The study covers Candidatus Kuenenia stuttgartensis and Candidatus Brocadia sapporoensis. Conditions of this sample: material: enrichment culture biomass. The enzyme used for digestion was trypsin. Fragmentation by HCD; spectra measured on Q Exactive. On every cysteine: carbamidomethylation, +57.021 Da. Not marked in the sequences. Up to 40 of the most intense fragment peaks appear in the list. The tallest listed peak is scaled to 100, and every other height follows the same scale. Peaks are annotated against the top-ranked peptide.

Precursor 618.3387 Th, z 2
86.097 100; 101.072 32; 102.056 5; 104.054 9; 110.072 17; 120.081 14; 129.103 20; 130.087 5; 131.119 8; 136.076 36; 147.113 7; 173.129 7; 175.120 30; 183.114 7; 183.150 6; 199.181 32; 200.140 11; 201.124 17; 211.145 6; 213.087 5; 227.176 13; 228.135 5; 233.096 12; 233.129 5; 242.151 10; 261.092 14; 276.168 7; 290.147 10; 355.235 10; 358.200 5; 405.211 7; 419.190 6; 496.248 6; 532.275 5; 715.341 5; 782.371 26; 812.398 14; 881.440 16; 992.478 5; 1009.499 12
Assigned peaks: 175.120 is y1, 290.147 is y2, 419.190 is y3, 532.275 is y4, 782.371 is y6, 881.440 is y7, 1009.499 is y8, 227.176 is b2, 355.235 is b3, 992.478 is y8-NH3, 496.248 is y8-H2O++, 199.181 is a2, 173.129 is internal SI-CO, 183.114 is internal SI-H2O, 200.140 is internal QV-CO, 201.124 is internal SI, 228.135 is internal QV, 242.151 is internal LQ, 86.097 is immonium L/I, 101.072 is immonium Q, 102.056 is immonium E, 136.076 is immonium Y
Top hit: LLQVYSIEDR (99%)
Mods: none
Cleavages seen: 7 of 9
Source protein: Conserved hypothetical nirN maturation protein (nirN, Q1Q4F3)
Position in protein: 317-326
Protein's organism: Kuenenia stuttgartiensis
Measured neutral mass: 1234.663 Da
Residues the ladder does not order: Y5-S6